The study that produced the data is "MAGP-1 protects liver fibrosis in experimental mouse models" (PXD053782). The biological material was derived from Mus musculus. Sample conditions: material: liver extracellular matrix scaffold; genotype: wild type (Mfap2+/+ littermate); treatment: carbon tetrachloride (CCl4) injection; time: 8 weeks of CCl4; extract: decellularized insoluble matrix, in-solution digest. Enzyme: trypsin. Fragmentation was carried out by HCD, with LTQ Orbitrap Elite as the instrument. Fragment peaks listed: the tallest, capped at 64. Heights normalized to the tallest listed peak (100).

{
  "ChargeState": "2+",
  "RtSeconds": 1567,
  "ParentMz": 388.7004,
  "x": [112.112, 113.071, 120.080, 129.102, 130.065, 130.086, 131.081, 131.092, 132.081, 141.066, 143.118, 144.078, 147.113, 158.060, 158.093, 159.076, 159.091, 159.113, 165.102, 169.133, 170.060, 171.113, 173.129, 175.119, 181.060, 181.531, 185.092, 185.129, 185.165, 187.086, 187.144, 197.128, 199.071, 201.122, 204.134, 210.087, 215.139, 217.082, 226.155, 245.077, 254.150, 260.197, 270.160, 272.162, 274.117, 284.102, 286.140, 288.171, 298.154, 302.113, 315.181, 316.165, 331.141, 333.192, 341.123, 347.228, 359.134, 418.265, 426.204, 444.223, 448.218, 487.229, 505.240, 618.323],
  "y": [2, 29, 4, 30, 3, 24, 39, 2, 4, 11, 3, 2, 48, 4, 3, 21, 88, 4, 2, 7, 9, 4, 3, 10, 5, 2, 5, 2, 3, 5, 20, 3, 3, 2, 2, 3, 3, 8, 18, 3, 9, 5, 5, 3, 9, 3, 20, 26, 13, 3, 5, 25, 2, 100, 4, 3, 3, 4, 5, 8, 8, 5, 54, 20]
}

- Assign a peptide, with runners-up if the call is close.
  GTIGDWK
Certainty: very strong

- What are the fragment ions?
  y1 147.113
y2 333.192
y3 448.218
y4 505.240
y5 618.323
b2 159.076
b3 272.162
y1-H2O 129.102
y1-NH3 130.086
y2-H2O 315.181
y2-NH3 316.165
y4-H2O 487.229
b2-H2O 141.066
b3-H2O 254.150
a2 131.081
internal-IG-CO 143.118
internal-IG 171.113
internal-TI-CO 187.144
internal-TI-H2O 197.128
internal-TI 215.139
internal-DW-CO 274.117
internal-IGD 286.140
internal-DW 302.113
internal-GDW 359.134
immonium W 159.091